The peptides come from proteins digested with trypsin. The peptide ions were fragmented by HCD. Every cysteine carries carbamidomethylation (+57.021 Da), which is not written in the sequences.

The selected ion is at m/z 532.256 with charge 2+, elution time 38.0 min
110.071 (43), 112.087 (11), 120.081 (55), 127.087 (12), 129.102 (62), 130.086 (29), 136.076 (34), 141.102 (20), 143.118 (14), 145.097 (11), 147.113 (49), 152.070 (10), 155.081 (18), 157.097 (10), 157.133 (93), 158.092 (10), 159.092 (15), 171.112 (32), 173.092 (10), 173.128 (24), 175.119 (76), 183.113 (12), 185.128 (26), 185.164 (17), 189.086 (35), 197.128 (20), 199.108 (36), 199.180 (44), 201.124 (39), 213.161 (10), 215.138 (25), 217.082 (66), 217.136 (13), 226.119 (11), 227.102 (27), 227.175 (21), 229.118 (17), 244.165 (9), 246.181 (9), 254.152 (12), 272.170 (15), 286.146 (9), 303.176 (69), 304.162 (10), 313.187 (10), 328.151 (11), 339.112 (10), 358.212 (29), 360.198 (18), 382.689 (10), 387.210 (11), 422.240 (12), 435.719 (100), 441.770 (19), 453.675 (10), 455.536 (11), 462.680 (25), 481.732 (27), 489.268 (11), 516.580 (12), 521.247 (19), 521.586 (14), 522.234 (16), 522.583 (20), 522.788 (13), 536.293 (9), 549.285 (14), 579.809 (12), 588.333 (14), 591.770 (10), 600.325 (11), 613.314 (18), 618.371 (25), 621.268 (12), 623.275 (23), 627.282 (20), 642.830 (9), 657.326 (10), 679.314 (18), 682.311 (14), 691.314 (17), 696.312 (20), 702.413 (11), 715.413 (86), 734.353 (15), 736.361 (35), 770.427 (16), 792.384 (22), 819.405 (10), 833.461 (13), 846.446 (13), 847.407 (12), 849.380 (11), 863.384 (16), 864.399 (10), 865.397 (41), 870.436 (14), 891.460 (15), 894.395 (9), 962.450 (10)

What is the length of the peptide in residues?
Its length is 8 residues.

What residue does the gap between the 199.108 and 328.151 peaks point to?
They sit 129.043 apart, and that matches glutamate (E) (residue mass 129.043).

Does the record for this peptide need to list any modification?
Yes. Mods: dioxidation on W6.

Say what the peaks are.
175.119 [y1 +R], 304.162 [y2 +E], 522.234 [y3 +W[Dioxidation]], 623.275 [y4 +T], 736.361 [y5 +L], 865.397 [y6 +E], 962.450 [y7 +P], 481.732 [y7++], 199.108 [b2 +TP], 328.151 [b3 +E], 158.092 [y1-NH3], 286.146 [y2-H2O], 847.407 [y6-H2O], 171.112 [a2], 112.087 [imm. R-NH3], 159.092 [imm. W]

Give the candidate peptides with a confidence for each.
TPELTW[Dioxidation]ER
Estimated confidence: 0.90

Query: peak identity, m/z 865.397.
Peak at m/z 865.397, assigned y6: the last 6 residues (ELTWER), charge 1+.

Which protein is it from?
S-adenosylhomocysteine hydrolase-like protein 1 (AHCYL1, O43865, Homo sapiens), residues 411 to 418; the same sequence is also encoded elsewhere (other genes: 2).